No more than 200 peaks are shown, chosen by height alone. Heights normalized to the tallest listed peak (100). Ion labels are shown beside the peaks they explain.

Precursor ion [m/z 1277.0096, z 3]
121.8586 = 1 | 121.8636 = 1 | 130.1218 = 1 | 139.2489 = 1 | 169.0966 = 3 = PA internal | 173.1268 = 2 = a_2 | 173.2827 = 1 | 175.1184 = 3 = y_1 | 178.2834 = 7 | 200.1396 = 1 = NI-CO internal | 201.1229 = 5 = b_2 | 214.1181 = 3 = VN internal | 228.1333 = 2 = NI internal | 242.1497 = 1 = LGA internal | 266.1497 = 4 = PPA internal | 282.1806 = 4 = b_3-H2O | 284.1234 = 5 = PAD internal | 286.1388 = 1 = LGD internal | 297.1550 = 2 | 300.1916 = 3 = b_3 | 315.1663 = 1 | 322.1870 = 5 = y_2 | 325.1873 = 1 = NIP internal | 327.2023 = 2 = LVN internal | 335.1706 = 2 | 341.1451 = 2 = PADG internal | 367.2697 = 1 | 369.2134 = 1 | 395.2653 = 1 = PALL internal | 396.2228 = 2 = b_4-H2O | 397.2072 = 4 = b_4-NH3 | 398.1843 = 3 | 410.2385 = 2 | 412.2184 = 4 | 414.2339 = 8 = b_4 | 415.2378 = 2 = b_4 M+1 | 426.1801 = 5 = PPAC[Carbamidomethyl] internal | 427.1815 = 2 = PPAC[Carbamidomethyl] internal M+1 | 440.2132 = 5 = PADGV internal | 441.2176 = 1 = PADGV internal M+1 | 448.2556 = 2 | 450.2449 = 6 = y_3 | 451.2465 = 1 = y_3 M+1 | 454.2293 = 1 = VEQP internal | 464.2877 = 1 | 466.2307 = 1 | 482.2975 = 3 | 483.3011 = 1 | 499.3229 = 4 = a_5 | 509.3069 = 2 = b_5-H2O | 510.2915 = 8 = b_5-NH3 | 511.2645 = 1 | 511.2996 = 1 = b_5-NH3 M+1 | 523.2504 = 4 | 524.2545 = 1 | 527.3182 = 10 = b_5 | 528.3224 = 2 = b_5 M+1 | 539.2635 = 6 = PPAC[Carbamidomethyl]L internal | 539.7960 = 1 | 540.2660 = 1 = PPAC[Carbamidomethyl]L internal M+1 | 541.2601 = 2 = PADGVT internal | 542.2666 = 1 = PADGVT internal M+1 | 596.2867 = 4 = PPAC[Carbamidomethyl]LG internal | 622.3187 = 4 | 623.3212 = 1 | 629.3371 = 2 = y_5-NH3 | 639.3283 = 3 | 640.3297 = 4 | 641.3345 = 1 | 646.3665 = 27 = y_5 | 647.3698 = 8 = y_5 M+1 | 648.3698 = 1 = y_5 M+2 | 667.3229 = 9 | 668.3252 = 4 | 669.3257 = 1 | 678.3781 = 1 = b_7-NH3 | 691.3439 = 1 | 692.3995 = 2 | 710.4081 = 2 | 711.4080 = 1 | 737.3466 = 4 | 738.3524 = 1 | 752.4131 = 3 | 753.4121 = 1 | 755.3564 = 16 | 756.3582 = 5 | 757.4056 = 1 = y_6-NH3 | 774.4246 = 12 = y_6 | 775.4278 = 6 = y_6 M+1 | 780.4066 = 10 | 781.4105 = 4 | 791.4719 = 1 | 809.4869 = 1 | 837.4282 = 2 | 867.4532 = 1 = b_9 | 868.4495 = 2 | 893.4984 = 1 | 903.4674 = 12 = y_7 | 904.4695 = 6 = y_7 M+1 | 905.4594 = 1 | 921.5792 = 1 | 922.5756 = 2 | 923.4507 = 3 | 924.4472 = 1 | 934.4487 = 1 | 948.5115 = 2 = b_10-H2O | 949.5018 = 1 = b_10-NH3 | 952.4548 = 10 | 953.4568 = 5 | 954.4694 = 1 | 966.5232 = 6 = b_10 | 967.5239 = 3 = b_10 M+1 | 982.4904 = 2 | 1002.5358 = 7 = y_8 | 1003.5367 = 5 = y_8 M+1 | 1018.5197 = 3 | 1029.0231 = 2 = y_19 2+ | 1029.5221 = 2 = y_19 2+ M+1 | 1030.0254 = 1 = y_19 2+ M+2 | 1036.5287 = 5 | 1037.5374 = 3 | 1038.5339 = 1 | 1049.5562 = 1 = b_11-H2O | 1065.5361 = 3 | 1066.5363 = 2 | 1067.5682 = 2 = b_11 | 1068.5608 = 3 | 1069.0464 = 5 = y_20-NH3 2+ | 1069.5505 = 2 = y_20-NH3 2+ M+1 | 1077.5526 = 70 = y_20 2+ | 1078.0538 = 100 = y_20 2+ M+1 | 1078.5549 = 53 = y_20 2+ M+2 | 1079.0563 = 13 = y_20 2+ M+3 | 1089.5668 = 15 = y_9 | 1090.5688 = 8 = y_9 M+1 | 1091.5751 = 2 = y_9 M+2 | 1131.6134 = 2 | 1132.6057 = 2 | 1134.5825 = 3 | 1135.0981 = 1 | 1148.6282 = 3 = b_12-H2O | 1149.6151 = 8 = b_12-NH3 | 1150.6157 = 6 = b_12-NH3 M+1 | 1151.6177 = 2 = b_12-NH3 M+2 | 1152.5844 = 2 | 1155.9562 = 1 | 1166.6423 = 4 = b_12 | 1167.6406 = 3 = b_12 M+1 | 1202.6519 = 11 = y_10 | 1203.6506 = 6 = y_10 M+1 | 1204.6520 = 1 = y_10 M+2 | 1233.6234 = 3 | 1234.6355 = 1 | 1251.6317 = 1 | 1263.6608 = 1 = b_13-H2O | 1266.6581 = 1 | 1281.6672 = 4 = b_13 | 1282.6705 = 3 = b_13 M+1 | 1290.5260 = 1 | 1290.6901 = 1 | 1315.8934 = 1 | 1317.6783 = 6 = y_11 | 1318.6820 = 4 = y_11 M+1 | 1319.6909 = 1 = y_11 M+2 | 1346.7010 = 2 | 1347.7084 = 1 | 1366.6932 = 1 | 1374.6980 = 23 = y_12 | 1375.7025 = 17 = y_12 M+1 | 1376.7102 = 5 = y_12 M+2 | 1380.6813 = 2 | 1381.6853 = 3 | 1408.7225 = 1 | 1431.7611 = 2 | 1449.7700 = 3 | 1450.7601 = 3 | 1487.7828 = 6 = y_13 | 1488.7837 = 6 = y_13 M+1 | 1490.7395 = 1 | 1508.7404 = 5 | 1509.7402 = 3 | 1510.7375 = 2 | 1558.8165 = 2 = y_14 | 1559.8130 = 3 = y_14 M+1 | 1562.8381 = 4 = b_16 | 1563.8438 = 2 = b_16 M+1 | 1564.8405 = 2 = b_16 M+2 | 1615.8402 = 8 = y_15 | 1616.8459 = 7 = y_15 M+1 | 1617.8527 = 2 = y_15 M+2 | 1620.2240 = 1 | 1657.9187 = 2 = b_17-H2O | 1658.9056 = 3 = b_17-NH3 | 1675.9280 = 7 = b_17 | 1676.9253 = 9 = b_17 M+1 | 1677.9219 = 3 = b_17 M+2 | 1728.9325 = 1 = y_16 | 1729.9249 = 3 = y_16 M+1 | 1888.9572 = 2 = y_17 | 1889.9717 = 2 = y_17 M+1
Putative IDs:
1. SLVNIPADGVTVDPALLPPAC[Carbamidomethyl]LGALGDLSVEQPVQFR - 0.99
Modified residues: carbamidomethylation on C21
Chemical formula: C171H278N44O53S
Precursor error: -1.6 ppm
Matched intensity: 75%
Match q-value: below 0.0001
Taxon: Homo sapiens

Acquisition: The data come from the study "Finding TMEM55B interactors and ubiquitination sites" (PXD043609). The sample under study is from Homo sapiens. Sample conditions: strain: U2OS; material: cells; genotype: overexpression of TMEM55B-GFP; extract: GFP immunoprecipitation, gel bands. For digestion, trypsin was used. MS2 spectra: HCD, acquired on Orbitrap Fusion Lumos.